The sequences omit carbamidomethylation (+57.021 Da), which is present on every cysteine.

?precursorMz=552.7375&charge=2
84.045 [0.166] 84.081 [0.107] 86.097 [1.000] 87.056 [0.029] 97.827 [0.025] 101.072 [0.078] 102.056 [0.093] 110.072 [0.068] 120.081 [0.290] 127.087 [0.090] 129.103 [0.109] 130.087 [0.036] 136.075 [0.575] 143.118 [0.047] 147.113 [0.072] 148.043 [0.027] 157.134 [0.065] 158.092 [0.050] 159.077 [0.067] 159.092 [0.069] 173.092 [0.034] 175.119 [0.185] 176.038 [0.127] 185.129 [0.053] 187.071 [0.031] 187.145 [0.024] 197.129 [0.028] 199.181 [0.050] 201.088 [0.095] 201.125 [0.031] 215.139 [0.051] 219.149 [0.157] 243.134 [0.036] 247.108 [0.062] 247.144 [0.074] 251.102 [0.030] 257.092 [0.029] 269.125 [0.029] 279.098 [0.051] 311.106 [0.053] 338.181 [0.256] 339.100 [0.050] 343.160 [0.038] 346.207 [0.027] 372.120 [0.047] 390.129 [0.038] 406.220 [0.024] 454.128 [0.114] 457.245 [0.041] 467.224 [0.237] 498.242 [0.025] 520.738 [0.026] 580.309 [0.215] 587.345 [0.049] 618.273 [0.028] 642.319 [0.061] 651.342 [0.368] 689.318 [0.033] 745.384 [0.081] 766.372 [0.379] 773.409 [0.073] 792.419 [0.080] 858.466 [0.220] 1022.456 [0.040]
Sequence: [Formyl]-M[Oxidation]YDAIEYR, probability 90%
Modified residues: formylation on the N-terminus and oxidation on M1; Share of listed intensity explained: 63%; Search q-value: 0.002; From protein: Ornithine carbamoyltransferase, catabolic (arcB, P08308); Location: 101-108; Taxon: Pseudomonas aeruginosa; Precursor neutral mass: 1103.460 Da
Marked peaks: y1 = 175.119 | y2 = 338.181 | y3 = 467.224 | y4 = 580.309 | y5 = 651.342 | y6 = 766.372 | b1 = 176.038 | b2 = 339.100 | b3 = 454.128 | y1-NH3 = 158.092 | b3-CH4SO = 390.129 | a1 = 148.043 | a2 = 311.106 | parent-CH4SO++ = 520.738 | internal AI-CO = 157.134 | internal DA-CO = 159.077 | internal AI = 185.129 | internal DA = 187.071 | internal IE-CO = 215.139 | internal IE = 243.134 | internal YD-CO = 251.102 | internal YD = 279.098 | imm E-H2O = 84.045 | imm L/I = 86.097 | imm E = 102.056 | imm Y = 136.075

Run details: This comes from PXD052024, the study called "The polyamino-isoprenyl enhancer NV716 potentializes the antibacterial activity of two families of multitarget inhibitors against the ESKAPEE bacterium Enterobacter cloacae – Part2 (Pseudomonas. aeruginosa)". The origin of the sample is Pseudomonas aeruginosa BWHPSA046. Recorded for this sample: strain: PAO1; material: total cell lysate; extract: streptavidin enrichment of desthiobiotin-clicked proteins. The peptides come from proteins digested with trypsin. Instrument of acquisition: Q Exactive Plus. Fragment m/z values are singly charged equivalents where a charge could be assigned, and as recorded otherwise.